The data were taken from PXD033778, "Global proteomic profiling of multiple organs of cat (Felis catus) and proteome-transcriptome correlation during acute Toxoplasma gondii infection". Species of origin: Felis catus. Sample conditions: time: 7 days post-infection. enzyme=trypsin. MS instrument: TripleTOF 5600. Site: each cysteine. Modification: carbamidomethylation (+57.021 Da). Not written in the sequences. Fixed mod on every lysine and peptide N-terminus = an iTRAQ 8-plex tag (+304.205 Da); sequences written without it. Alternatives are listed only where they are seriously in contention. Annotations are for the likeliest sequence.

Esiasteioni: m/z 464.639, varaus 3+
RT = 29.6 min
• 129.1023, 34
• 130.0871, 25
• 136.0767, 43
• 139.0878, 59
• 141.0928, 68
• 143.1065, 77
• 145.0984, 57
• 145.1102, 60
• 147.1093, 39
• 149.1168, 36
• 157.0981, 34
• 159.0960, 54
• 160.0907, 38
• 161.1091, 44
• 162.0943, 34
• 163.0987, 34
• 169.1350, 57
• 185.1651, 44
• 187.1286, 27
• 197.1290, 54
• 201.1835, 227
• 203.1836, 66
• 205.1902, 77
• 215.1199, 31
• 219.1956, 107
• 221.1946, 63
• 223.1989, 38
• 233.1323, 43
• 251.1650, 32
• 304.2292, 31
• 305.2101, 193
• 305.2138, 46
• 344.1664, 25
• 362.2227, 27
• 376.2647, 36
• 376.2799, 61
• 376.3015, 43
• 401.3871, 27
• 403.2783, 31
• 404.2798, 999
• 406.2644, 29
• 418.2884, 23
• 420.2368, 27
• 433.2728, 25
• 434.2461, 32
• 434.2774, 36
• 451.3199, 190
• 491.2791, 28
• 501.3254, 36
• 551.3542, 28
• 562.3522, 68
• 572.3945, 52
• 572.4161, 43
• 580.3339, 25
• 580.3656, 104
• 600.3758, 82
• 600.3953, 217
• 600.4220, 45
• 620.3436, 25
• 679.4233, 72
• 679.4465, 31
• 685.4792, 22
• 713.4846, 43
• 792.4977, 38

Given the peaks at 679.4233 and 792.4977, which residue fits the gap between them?
That is a gap of 113.0744, so it matches leucine or isoleucine (L/I) (residue mass 113.0841).

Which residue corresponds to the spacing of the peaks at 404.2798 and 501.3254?
Peak-to-peak difference 97.0456; matches proline (P), residue mass 97.0528.

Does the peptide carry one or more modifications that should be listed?
Modifications to report: none.

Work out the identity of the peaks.
b1 (404.2798); b3 (600.3953); cleaved tag (305.2101); y1 (451.3199); y2 (580.3656); y3 (679.4233); y2-H2O (562.3522); a1 (376.2799); internal PV (197.1290); a3 (572.4161); b4 (713.4846); y4 (792.4977); b2 (501.3254)

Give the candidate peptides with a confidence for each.
VPVIVEK
Est. probability: 0.99

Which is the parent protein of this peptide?
GABA type A receptor associated protein like 1 (GABARAPL1, A0ABI8A2B1), residues 29 to 35; number of other genes with the same peptide: 1.

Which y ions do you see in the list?
y1, y2, y3 and y4.

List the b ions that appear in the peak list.
b1, b2, b3 and b4.